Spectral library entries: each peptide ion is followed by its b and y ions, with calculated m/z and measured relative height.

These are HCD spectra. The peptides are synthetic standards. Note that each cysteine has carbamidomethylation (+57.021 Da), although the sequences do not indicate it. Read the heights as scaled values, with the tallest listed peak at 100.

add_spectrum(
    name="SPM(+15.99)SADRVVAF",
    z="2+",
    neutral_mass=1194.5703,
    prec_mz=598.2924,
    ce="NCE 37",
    moz=[166.086, 185.092, 237.123, 332.127, 381.166, 419.159, 430.700, 480.234, 554.776, 591.361, 706.388, 761.325, 777.425, 860.393, 864.457, 959.461, 1011.493, 1030.499],
    I=[54, 17, 25, 7, 23, 3, 12, 4, 12, 20, 16, 14, 30, 16, 100, 9, 32, 3],
    ion=["y1", "b2", "y2", "b3", "b7^2+", "b4", "b8^2+", "b9^2+", "y10^2+", "y5", "y6", "b7", "y7", "b8", "y8", "b9", "y9", "b10"]
)

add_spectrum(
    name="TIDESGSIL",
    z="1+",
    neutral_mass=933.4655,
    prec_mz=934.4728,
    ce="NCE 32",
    moz=[215.139, 245.186, 330.166, 459.209, 546.241, 603.262, 690.294],
    I=[70, 18, 100, 44, 14, 9, 20],
    ion=["b2", "y2", "b3", "b4", "b5", "b6", "b7"]
)

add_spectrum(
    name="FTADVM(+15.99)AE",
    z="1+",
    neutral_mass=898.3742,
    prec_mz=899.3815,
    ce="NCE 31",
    moz=[148.060, 249.123, 366.133, 435.187, 465.201, 534.256, 651.265, 681.291, 752.313],
    I=[7, 45, 100, 99, 17, 40, 10, 14, 10],
    ion=["y1", "b2", "y3", "b4", "y4", "b5", "y6", "b6", "y7"]
)

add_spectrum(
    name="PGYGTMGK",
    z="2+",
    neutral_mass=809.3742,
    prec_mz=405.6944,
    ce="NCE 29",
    moz=[147.113, 155.081, 204.134, 318.145, 335.175, 375.166, 436.222, 476.214, 493.244, 656.307, 713.329],
    I=[19, 37, 32, 5, 21, 3, 9, 5, 26, 33, 100],
    ion=["y1", "b2", "y2", "b3", "y3", "b4", "y4", "b5", "y5", "y6", "y7"]
)

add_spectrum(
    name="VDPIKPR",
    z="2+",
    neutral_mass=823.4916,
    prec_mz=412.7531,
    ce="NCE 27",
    moz=[215.103, 272.172, 305.705, 363.219, 400.267, 513.351, 610.404, 725.430],
    I=[8, 3, 100, 15, 10, 6, 25, 2],
    ion=["b2", "y2", "y5^2+", "y6^2+", "y3", "y4", "y5", "y6"]
)

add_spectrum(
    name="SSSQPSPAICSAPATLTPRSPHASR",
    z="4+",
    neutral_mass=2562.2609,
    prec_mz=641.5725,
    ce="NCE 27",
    moz=[175.071, 262.103, 390.162, 454.246, 464.257, 487.936, 504.770, 561.312, 570.290, 574.247, 607.984, 611.836, 647.355, 664.014, 693.025, 695.881, 725.376, 731.400, 742.337, 774.916, 854.931, 855.421, 911.473, 946.992, 995.518],
    I=[8, 1, 9, 1, 20, 2, 2, 2, 7, 3, 2, 6, 5, 32, 5, 100, 37, 13, 11, 31, 28, 31, 5, 1, 2],
    ion=["b2", "b3", "b4", "y8^2+", "y13^3+", "y14^3+", "y9^2+", "y10^2+", "y16^3+", "b6", "y17^3+", "y11^2+", "y12^2+", "y19^3+", "y20^3+", "y13^2+", "y21^3+", "y14^2+", "b8", "y15^2+", "y16^2+", "b9", "y17^2+", "y18^2+", "y19^2+"]
)

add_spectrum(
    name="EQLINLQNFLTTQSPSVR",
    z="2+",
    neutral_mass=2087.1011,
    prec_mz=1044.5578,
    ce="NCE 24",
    moz=[175.119, 258.108, 274.187, 361.219, 371.193, 458.272, 484.277, 545.304, 598.320, 673.363, 689.360, 711.404, 745.902, 774.410, 802.923, 839.462, 859.465, 875.458, 916.007, 953.505, 988.542, 1100.573, 1135.611, 1213.658, 1249.654, 1314.705, 1377.712, 1415.753, 1490.796, 1543.812, 1604.839, 1630.844, 1717.923, 1831.007],
    I=[21, 43, 4, 5, 82, 100, 33, 96, 21, 36, 1, 34, 2, 66, 5, 13, 7, 92, 9, 7, 58, 16, 38, 11, 68, 6, 74, 2, 28, 3, 66, 6, 11, 3],
    ion=["y1", "b2", "y2", "y3", "b3", "y4", "b4", "y5", "b5", "y6", "y12^2+", "b6", "y13^2+", "y7", "y14^2+", "b7", "y15^2+", "y8", "y16^2+", "b8", "y9", "b9", "y10", "b10", "y11", "b11", "y12", "b12", "y13", "b13", "y14", "b14", "y15", "y16"]
)

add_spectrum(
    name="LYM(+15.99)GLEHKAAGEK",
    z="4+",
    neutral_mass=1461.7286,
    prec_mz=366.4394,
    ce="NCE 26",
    moz=[147.113, 247.473, 276.155, 277.155, 302.177, 333.177, 347.189, 370.706, 396.201, 404.214, 435.227, 450.555, 475.251, 481.212, 491.769, 520.280, 593.798, 594.296, 603.346, 740.405, 869.448],
    I=[24, 4, 1, 4, 6, 11, 2, 36, 5, 17, 14, 29, 41, 7, 8, 100, 44, 26, 23, 9, 6],
    ion=["y1", "y7^3+", "y2", "b2", "y6^2+", "y3", "y10^3+", "y7^2+", "y11^3+", "y4", "y8^2+", "y12^3+", "y5", "b4", "y9^2+", "y10^2+", "y11^2+", "b5", "y6", "y7", "y8"]
)

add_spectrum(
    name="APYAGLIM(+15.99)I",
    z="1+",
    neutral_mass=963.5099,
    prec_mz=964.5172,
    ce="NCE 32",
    moz=[169.097, 279.137, 332.160, 392.221, 403.198, 460.219, 562.327, 573.303, 633.364, 686.387, 833.423, 893.480],
    I=[12, 43, 42, 24, 20, 31, 4, 100, 5, 43, 12, 3],
    ion=["b2", "y2", "b3", "y3", "b4", "b5", "y5", "b6", "y6", "b7", "b8", "y8"]
)

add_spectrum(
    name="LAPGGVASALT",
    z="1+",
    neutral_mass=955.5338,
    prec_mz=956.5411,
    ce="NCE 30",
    moz=[396.224, 495.293, 566.330, 653.362, 724.399, 772.420, 837.483, 843.457],
    I=[8, 27, 19, 59, 33, 100, 16, 5],
    ion=["b5", "b6", "b7", "b8", "b9", "y9", "b10", "y10"]
)

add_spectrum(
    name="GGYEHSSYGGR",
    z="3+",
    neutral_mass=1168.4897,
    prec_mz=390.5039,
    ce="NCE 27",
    moz=[115.050, 145.085, 175.119, 226.616, 232.140, 278.114, 289.162, 382.178, 441.175, 446.699, 452.225, 528.231, 539.257, 544.215, 556.741, 626.289, 631.247, 718.279, 763.348, 892.391],
    I=[24, 2, 10, 5, 10, 2, 100, 71, 1, 38, 38, 33, 33, 3, 16, 84, 1, 4, 17, 3],
    ion=["b2", "y3^2+", "y1", "y4^2+", "y2", "b3", "y3", "y7^2+", "b8^2+", "y8^2+", "y4", "y9^2+", "y5", "b5", "y10^2+", "y6", "b6", "b7", "y7", "y8"]
)